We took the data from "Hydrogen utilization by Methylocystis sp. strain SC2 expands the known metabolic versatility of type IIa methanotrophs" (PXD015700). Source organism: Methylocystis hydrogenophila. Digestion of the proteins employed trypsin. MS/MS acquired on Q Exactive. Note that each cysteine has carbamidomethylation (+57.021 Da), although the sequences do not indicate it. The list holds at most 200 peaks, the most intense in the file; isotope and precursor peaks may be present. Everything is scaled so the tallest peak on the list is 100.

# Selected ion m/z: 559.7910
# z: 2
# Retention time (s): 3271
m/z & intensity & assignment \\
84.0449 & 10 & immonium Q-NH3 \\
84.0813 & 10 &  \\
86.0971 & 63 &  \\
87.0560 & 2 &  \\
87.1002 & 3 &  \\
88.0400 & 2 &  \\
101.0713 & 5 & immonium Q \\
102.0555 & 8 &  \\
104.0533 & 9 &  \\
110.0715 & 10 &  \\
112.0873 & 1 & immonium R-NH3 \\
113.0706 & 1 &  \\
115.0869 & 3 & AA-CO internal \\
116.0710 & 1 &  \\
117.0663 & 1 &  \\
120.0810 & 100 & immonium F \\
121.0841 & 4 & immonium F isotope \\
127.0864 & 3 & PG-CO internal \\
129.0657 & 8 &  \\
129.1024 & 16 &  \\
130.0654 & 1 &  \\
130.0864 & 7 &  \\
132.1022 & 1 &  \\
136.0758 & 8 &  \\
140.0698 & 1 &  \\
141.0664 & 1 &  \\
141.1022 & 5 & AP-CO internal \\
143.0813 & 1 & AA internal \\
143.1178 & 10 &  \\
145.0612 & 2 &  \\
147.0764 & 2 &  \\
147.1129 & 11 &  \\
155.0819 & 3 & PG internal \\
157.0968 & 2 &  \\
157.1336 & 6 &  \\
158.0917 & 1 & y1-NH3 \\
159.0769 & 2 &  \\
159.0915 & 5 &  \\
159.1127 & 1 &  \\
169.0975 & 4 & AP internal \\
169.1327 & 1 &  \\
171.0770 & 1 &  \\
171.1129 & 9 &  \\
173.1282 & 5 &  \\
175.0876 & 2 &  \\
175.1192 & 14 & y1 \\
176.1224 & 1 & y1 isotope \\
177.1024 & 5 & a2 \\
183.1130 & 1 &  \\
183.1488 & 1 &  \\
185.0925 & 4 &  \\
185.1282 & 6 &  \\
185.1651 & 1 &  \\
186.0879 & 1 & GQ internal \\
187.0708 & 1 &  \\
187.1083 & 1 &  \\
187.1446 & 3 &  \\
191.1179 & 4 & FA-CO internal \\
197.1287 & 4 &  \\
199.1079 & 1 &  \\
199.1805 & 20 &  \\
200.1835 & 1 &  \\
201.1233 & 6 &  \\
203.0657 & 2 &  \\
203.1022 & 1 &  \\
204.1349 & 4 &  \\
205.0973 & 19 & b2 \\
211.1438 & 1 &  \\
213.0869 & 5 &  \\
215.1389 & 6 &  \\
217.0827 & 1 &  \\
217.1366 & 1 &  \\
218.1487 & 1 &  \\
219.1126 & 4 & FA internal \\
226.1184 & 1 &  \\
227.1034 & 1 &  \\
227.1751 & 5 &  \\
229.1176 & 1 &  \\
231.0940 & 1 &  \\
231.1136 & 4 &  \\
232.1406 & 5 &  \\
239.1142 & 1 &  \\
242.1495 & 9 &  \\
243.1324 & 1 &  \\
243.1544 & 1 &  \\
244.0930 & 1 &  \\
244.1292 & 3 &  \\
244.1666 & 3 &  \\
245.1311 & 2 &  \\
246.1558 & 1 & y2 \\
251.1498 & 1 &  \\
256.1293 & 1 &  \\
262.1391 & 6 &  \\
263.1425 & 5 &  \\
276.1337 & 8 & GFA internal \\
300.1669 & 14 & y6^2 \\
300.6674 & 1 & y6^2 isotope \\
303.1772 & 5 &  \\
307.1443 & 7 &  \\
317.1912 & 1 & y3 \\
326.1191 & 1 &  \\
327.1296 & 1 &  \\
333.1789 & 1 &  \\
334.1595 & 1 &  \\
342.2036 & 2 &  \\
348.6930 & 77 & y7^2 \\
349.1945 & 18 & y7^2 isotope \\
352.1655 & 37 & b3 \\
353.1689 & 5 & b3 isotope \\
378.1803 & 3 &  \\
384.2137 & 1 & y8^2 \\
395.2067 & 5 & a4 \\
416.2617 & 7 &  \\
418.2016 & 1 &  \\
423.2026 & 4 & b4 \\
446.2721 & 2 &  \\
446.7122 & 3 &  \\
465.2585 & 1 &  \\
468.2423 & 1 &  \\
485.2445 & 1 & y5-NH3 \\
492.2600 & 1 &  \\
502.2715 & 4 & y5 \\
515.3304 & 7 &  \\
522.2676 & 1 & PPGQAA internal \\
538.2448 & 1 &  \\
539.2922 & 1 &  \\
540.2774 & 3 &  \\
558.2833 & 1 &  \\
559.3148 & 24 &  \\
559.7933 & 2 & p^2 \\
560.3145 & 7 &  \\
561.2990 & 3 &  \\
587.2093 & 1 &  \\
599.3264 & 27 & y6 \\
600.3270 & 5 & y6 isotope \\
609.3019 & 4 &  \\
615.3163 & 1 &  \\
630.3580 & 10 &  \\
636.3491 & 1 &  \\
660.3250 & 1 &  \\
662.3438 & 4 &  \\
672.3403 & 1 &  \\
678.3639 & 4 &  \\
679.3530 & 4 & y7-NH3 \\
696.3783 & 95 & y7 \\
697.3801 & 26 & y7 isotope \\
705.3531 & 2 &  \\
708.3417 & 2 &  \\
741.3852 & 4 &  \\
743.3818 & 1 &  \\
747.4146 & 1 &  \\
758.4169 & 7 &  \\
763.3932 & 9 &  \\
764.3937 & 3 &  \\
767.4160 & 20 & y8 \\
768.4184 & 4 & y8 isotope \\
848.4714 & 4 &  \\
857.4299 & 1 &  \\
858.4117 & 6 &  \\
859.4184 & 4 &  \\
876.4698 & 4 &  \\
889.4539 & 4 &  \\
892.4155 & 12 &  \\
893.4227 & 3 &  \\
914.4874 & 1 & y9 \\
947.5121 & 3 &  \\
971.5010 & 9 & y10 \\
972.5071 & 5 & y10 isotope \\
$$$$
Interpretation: FGFAPPGQAAR
Certainty: 0.99
Close rivals: none
Mods: none | Calculated monoisotopic mass: 1117.5669 Da | Share of listed intensity explained: 52% | Cleavages seen: 9 of 10 | Measured neutral mass: 1117.567 Da
Looks chimeric with: GLALTTDVTAR (2+, m/z 559.31): 171.1129 = b2; 242.1495 = b3; 446.2721 = y4; 561.2990 = y5; 662.3438 = y6; 763.3932 = y7; 947.5121 = y9